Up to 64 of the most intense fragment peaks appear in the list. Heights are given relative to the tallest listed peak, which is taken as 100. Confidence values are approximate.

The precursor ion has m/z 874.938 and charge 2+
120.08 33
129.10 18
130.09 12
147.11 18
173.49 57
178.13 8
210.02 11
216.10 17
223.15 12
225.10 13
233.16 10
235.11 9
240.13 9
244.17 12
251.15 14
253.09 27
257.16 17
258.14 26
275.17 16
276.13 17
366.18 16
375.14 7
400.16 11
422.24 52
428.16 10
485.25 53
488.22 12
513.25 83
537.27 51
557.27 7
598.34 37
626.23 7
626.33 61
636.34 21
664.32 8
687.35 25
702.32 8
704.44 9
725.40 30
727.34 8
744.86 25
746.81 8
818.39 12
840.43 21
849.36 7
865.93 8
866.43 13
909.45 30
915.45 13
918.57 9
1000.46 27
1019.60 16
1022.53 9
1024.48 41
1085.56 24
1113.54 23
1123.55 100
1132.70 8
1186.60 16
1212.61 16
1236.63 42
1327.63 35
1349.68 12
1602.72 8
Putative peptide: LFDHIVDC(cam)IVDFQK [99%]
Mods: carbamidomethylation on C8 | Theoretical neutral mass: 1747.8603 Da | Backbone bonds with an ion: 13 of 13 | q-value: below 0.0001 | Order not shown by the fragments: none
Identified fragments:
  120.08 imm(F)
  129.10 y1-H2O
  130.09 y1-NH3
  147.11 y1
  223.15 HI-CO internal
  225.10 DH-CO internal
  233.16 a2
  251.15 HI internal
  253.09 DH internal
  257.16 y2-H2O
  258.14 y2-NH3
  275.17 y2
  276.13 FQ internal
  366.18 DHI internal
  375.14 VDC(cam) internal
  400.16 FDH internal
  422.24 y3
  488.22 IVDC(cam) internal
  513.25 b4
  537.27 y4
  557.27 b9++
  598.34 a5
  626.33 b5
  636.34 y5
  664.32 b11++
  687.35 y11++
  725.40 b6
  744.86 y12++
  818.39 y13++
  840.43 b7
  865.93 precursor-H2O++
  866.43 precursor-NH3++
  909.45 y7
  1000.46 b8
  1024.48 y8
  1113.54 b9
  1123.55 y9
  1212.61 b10
  1236.63 y10
  1327.63 b11
Further peaks fit a co-eluting peptide: EASIYTGITLSEYFR/2 at m/z 875.44, with y3 485.25, y7 915.45, y9 1085.56, y10 1186.60, y11 1349.68

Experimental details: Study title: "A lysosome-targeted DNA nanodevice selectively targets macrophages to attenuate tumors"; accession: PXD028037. Sample origin: Mus musculus. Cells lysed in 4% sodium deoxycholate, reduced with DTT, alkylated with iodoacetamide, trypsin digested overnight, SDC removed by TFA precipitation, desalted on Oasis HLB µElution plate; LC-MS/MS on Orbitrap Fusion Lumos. The digesting enzyme was trypsin. Spectra were recorded on Orbitrap Fusion Lumos using HCD fragmentation.